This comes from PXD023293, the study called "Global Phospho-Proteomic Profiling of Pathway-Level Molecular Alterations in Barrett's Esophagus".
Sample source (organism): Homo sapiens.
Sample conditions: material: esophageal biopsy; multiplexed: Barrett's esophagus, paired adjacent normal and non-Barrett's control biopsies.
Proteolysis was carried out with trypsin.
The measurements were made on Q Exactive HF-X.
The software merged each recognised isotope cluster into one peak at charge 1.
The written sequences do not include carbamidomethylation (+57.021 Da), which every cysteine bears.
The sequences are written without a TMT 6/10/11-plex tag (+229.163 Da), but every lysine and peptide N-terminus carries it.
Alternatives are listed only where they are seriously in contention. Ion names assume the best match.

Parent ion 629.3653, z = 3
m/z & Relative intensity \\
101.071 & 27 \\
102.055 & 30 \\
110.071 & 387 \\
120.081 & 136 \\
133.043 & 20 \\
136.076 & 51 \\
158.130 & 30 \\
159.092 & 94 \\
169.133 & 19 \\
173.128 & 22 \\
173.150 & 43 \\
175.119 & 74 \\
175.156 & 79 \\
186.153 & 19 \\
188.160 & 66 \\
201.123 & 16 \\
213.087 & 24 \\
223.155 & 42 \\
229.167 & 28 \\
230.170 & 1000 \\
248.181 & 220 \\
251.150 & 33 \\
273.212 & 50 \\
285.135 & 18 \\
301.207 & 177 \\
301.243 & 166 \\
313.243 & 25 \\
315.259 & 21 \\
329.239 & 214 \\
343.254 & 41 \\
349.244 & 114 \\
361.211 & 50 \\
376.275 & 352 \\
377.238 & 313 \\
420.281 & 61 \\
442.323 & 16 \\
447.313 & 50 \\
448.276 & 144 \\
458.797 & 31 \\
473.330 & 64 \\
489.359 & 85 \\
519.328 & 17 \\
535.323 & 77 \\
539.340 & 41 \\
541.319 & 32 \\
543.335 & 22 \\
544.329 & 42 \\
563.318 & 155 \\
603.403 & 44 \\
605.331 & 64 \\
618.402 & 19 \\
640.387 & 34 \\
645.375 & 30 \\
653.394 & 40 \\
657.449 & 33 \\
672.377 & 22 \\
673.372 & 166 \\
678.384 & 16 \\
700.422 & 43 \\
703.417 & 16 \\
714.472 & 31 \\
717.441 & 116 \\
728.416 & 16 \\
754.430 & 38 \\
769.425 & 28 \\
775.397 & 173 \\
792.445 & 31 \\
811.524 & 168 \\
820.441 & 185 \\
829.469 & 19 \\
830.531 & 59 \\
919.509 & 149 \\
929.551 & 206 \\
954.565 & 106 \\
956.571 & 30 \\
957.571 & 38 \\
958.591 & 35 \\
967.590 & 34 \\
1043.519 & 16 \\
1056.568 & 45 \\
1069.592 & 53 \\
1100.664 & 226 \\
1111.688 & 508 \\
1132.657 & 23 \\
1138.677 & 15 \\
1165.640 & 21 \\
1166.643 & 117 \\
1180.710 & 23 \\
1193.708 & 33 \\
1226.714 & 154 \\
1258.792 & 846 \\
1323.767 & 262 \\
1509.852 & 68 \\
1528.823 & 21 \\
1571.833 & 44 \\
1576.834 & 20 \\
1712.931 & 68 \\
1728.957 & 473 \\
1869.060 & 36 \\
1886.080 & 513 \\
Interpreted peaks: 120.081 is immonium F | 136.076 is immonium Y | 159.092 is immonium W | 230.170 is intact tag | 349.244 is a1+ | 376.275 is y1+ | 377.238 is b1+ | 535.323 is a2+ | 539.340 is y2+ | 563.318 is b2+ | 640.387 is y3+ | 754.430 is y4+ | 775.397 is b4+ | 1111.688 is y5+ | 1132.657 is b5+ | 1226.714 is y6+ | 1323.767 is y7+ | 1509.852 is y8+ | 1886.080 is prec+
Top candidate: FWPN(deam)KNTYK (confidence 0.98)
Formula: C82[13C]12H139N16[15N]3O21; Monoisotopic mass: 1885.0707 Da; Matched intensity: 39%; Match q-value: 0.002
Apparently also in the isolation window: VTNEFVHINNLK [z=3] - 489.359 is y2+ | 544.329 is b3+ | 603.403 is y3+ | 673.372 is b4+ | 717.441 is y4+ | 820.441 is b5+ | 830.531 is y5+ | 919.509 is b6+ | 967.590 is y6+ | 1056.568 is b7+